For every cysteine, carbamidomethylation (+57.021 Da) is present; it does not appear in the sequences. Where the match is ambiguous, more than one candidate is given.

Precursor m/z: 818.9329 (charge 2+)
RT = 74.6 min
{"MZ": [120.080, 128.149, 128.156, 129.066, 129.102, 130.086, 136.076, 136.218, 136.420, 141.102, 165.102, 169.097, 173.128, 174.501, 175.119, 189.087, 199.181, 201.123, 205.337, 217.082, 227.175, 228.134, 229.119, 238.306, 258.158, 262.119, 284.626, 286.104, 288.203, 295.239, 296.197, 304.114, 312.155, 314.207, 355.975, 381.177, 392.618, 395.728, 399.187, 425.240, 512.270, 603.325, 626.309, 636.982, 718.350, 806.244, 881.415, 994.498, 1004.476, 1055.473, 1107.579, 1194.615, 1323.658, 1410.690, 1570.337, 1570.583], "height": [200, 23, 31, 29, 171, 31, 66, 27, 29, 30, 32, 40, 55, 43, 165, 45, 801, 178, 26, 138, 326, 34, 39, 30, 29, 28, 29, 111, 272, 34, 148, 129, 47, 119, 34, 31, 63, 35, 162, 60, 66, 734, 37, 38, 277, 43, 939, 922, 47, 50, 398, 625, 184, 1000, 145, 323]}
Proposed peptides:
* LLSESLLYDWEIR: 99%
Modifications: none; Chemical formula: C76H117N17O23; Theoretical neutral mass: 1635.8508 Da; Error: +0.3 ppm; Bond coverage: 10 of 12; Precursor neutral mass: 1635.851 Da; Order taken from the database: W10-E11
Fragment annotation:
136.08	Imm-Y
173.13	LS-CO internal
175.12	y1
189.09	SE-CO internal
199.18	a2
201.12	LS internal
217.08	SE internal
227.18	b2
286.10	SES-H2O internal
288.20	y2
296.20	b3-H2O
304.11	SES internal
314.21	b3
425.24	b4-H2O
512.27	b5-H2O
603.33	y4
718.35	y5
881.42	y6
994.50	y7
1107.58	y8
1194.62	y9
1323.66	y10
1410.69	y11

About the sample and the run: Source species: Schistosoma mansoni. Sample conditions: material: esophageal fragment; time: adult, 45 days after mouse infection. The sample was digested using trypsin.